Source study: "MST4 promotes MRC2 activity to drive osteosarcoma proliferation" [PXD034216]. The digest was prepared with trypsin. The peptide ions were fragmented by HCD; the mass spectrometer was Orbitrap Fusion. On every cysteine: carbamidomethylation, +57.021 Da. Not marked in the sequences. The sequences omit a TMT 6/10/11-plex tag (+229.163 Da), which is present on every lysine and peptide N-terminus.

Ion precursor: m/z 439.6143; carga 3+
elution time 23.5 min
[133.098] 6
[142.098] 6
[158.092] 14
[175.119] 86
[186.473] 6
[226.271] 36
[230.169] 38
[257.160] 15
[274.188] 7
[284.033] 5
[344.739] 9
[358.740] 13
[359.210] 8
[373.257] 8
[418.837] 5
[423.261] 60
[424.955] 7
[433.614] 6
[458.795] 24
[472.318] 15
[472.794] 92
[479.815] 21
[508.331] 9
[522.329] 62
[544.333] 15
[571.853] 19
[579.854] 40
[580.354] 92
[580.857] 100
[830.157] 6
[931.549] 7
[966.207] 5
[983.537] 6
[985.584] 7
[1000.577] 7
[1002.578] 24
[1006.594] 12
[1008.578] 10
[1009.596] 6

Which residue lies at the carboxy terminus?
R, arginine.

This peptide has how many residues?
7 amino acid residues.

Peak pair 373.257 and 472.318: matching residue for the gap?
Observed difference: 99.061. Matching residue: valine (V). Residue mass: 99.068.

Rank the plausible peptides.
1. EKEVVVR, 0.99

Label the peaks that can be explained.
  158.092 y1-17
  175.119 y1
  230.169 tag ion
  257.160 y2-17
  274.188 y2
  358.740 b2^2
  359.210 b1
  373.257 y3
  423.261 b3^2
  433.614 precursor-18^3
  472.318 y4
  472.794 b4^2
  479.815 y6^2
  522.329 b5^2

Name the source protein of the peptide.
U4/U6.U5 tri-snRNP-associated protein 1 (SART1, O43290), residues 413 to 419.

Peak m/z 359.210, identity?
Peak m/z 359.210 -> b1: the first residue (E), charge 1+.

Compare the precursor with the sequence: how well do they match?
-1.4 ppm, based on a calculated m/z of 439.6149.